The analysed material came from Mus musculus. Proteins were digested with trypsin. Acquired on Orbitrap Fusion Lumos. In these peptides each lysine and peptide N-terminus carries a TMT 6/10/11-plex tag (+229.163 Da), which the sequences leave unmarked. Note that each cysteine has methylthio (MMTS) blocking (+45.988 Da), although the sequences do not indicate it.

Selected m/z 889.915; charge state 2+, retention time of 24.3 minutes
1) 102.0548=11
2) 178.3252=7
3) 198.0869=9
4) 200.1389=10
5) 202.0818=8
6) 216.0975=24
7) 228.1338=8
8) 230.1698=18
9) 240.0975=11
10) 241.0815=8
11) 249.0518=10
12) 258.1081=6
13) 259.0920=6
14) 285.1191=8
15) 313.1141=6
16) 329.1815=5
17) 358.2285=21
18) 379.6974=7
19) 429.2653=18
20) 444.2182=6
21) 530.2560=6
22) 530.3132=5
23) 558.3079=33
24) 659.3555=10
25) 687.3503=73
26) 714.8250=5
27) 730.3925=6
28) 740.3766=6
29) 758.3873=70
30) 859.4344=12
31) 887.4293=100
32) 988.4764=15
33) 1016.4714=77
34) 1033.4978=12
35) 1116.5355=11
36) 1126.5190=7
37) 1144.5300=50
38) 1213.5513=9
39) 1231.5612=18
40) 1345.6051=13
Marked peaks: 887.43 [b6], 1016.47 [b7], 687.35 [b4], 758.39 [b5], 1144.53 [b8], 558.31 [b3], 216.10 [int. QS], 358.23 [b1], 230.17 [whole tag], 1231.56 [b9], 429.27 [b2], 988.48 [a7], 1345.61 [b10], 859.43 [a6], 1116.54 [a8], 240.10 [int. EQ-H2O], 102.05 [imm E], 200.14 [int. NL-CO], 659.36 [a4], 1213.55 [b9-H2O], 198.09 [int. QS-H2O], 228.13 [int. NL], 241.08 [int. EE-H2O], 202.08 [int. SN], 1126.52 [b8-H2O], 259.09 [int. EE], 258.11 [int. EQ], 730.39 [a5], 530.26 [y5-H2O], 740.38 [b5-H2O], 530.31 [a3], 329.18 [int. TNL]
Proposed peptide: QAEEAEEQSNTNLS, firm, 99%
Modified residues: only the fixed ones; Calculated mass: 1777.8169 Da; Backbone bonds with an ion: 10 of 13; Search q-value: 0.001; Species: Mus musculus; Specificity: one end was not made by the enzyme